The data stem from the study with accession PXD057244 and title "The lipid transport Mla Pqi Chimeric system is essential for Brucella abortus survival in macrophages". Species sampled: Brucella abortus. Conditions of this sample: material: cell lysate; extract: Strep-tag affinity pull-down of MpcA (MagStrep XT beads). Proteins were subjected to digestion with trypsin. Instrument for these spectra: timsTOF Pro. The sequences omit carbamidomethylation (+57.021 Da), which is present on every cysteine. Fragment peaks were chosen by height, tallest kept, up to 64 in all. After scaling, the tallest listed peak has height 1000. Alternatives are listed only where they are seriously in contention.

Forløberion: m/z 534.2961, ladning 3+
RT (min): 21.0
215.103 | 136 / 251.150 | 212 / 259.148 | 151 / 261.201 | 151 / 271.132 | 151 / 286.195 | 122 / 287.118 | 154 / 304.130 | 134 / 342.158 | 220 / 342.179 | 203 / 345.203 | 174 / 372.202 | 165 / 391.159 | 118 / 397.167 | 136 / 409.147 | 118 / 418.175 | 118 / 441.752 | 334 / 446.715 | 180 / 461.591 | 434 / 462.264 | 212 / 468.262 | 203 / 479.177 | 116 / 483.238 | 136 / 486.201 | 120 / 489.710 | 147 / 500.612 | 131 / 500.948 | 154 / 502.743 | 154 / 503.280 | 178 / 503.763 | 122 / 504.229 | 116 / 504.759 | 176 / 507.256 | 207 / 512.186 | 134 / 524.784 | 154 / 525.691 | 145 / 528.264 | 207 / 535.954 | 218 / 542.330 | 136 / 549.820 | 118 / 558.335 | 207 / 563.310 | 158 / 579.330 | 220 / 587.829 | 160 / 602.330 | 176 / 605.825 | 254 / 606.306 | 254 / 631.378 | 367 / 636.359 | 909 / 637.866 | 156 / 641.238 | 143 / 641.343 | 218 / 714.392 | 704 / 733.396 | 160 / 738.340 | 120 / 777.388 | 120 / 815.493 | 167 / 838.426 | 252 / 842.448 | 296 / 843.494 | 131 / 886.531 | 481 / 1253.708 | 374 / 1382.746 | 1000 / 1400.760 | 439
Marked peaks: 503.280 = y5; 631.378 = y6; 815.493 = y8; 886.531 = y9; 587.829 = y11++; 636.359 = y12++; 1400.760 = y13; 500.612 = y14+++; 1253.708 = y12-H2O; 1382.746 = y13-H2O; 486.201 = internal-VEPC; 641.343 = internal-PCKAAL; 500.948 = y14+++ isotope
Peptide: TVEPCKAALKDAGLK
Match confidence: near certain, 99%
PTMs: only the fixed ones
Molecular formula: C69H121N19O22S
Precursor error: +0.7 ppm
Intensity explained: 33%
Bonds covered: 8 of 14
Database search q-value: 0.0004
From protein: Chaperone protein DnaK (dnaK, Q57AD7)
Species: Brucella abortus
Order not fixed by the main ion series: C5-K6, A8-L9, D11-K15